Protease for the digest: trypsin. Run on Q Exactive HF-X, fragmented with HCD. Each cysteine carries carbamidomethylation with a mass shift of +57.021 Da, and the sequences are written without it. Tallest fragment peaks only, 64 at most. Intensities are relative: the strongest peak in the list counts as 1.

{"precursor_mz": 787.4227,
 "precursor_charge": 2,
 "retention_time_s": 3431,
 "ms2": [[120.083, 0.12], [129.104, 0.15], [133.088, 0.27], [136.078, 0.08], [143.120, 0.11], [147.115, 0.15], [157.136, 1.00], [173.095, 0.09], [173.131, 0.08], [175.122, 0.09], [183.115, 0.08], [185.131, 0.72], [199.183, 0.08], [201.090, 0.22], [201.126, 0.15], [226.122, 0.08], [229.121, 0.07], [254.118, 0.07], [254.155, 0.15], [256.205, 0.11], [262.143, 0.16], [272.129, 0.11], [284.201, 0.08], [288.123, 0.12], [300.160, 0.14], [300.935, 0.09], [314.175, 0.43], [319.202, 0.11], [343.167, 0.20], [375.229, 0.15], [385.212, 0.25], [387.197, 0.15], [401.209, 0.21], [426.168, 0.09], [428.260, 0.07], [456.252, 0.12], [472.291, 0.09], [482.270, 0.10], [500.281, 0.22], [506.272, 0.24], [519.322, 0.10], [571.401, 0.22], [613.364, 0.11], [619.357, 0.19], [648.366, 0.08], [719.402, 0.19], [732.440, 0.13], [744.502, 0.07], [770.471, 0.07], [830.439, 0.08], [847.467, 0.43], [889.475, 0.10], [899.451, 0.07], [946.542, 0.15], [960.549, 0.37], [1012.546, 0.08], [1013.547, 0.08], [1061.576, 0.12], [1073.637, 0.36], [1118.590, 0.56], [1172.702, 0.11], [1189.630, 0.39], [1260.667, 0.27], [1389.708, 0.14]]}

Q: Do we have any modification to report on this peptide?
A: The answer is no.

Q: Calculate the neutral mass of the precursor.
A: Computed: 1572.831 Da. Method: (m/z − 1.00728) × 2.

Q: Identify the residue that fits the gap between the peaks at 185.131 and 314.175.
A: The gap amounts to 129.044; the matching residue is glutamate (E) at residue mass 129.043.

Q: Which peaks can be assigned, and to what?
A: {"129.104": "y1-18", "147.115": "y1", "157.136": "a2", "173.095": "EA-28 internal", "185.131": "b2", "201.090": "EA internal", "229.121": "DI internal", "254.118": "EAA-18 internal", "262.143": "y2", "272.129": "EAA internal", "314.175": "b3", "343.167": "AGDV internal", "375.229": "y3", "385.212": "b4", "456.252": "b5", "506.272": "y4", "619.357": "y5", "732.440": "y6", "830.439": "y7-17", "847.467": "y7", "946.542": "y8", "1061.576": "y9", "1118.590": "y10", "1189.630": "y11", "1260.667": "y12", "1389.708": "y13"}

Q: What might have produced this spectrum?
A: {"AIEAAGDVDILMLDK": "99%"}
Looks chimeric with: LSAEVILQAESIATK/2 at m/z 786.96, with b2 201.126, y3 319.202, b4 401.209, b5 500.281, y5 519.322, b6 613.364, y6 648.366, y7 719.402, y9 960.549, y10 1073.637, y11 1172.702